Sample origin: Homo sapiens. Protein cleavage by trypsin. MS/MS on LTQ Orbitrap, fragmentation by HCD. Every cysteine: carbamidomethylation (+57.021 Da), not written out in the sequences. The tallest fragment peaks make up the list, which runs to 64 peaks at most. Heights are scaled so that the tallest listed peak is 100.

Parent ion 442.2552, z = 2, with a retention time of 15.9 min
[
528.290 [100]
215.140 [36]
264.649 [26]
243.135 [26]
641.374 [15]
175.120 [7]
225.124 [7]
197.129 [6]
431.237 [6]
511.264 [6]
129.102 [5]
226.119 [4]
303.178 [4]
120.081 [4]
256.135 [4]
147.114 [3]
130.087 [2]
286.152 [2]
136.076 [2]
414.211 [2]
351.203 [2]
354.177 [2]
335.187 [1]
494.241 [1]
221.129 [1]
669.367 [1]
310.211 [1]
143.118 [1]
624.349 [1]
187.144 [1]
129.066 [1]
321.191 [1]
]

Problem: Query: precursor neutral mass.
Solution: 882.496 Da, the result of (m/z minus 1.00728) times 2.

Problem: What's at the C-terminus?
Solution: Arginine, i.e. R.

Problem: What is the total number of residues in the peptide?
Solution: 7 residues.

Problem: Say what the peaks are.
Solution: {"175.120": "y1", "303.178": "y2", "431.237": "y3", "528.290": "y4", "264.649": "y4²⁺", "641.374": "y5", "321.191": "y5²⁺", "243.135": "b2", "286.152": "y2-NH3", "414.211": "y3-NH3", "511.264": "y4-NH3", "256.135": "y4-NH3²⁺", "624.349": "y5-NH3", "225.124": "b2-H2O", "215.140": "a2", "226.119": "internal PQ", "354.177": "internal PQQ"}

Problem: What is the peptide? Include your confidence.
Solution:
  ELIPQQR (99%)

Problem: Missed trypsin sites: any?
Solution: No missed sites.

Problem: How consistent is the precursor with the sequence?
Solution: Using the theoretical m/z of 442.2534, one obtains an error of +4.0 ppm.

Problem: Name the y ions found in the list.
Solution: y1, y2, y3, y4 and y5.